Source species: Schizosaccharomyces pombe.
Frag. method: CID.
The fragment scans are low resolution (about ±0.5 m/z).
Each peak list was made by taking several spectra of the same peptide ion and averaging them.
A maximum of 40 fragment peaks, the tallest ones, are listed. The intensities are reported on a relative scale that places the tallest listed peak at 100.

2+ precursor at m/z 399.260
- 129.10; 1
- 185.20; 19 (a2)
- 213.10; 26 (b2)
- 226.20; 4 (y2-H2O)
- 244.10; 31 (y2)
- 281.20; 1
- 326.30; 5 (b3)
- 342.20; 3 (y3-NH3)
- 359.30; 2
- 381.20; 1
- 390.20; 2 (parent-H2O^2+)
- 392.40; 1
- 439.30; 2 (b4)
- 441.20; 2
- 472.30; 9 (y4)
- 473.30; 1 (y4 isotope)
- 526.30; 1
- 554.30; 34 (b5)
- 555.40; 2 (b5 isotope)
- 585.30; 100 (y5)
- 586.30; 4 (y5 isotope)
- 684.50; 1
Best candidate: LVLIDPK
Estimated confidence: secure
Alternatives: nothing close
Modifications: none
Molecular formula: C38H68N8O10
Calculated monoisotopic mass: 796.5058 Da
Protein match: Probable sulfite reductase [NADPH] flavoprotein component (SPCC584.01c, Q09878)
Residues: 489-495